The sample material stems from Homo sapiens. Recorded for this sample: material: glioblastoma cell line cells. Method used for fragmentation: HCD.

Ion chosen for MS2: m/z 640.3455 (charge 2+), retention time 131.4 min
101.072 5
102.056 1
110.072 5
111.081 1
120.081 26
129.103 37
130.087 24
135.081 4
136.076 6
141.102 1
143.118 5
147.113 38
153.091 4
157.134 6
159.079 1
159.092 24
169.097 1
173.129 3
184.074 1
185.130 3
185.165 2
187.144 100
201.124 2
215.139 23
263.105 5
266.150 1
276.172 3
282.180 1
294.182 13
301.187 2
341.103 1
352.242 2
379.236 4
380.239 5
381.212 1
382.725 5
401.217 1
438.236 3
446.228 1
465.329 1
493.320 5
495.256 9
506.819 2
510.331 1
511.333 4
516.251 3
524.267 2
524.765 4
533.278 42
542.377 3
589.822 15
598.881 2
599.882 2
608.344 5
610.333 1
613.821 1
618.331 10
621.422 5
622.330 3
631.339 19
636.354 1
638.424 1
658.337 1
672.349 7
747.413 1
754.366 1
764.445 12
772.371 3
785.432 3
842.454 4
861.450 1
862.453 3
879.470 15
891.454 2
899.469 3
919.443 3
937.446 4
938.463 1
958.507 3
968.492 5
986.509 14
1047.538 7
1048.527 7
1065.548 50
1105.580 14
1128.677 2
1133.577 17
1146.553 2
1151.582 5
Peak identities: y1 +K at 147.113 | y2 +F at 294.182 | y3 +S at 381.212 | y4 +G at 438.236 | y5 +G at 495.256 | y6 +I at 608.344 | y7 +R at 764.445 | y7^2 at 382.725 | y8 +D at 879.470 | y9 +W at 1065.548 | y9^2 at 533.278 | y10^2 +L at 589.822 | b2 +TL at 215.139 | b3 +W at 401.217 | b4 +D at 516.251 | b5 +R at 672.349 | b6 +I at 785.432 | b7 +G at 842.454 | b8 +G at 899.469 | b9 +S at 986.509 | b10 +F at 1133.577 | y1-H2O at 129.103 | y1-NH3 at 130.087 | y2-H2O at 276.172 | y7-NH3 at 747.413 | y8-H2O at 861.450 | y8-NH3 at 862.453 | y9-H2O at 1047.538 | y9-NH3 at 1048.527 | y9-NH3^2 at 524.765 | b9-H2O at 968.492 | a2 at 187.144 | a9 at 958.507 | a10 at 1105.580 | precursor-H2O^2 at 631.339 | immonium F at 120.081 | immonium W at 159.092
Interpretation: TLWDRIGGSFK (99%)
Formula: C59H90N16O16
Monoisotopic mass: 1278.6721 Da
Mass error: +3.4 ppm
Bond coverage: 10 of 10
Protein match: Lathosterol oxidase (SC5D, O75845)
Position in protein: 245-255
Residues the ladder does not order: none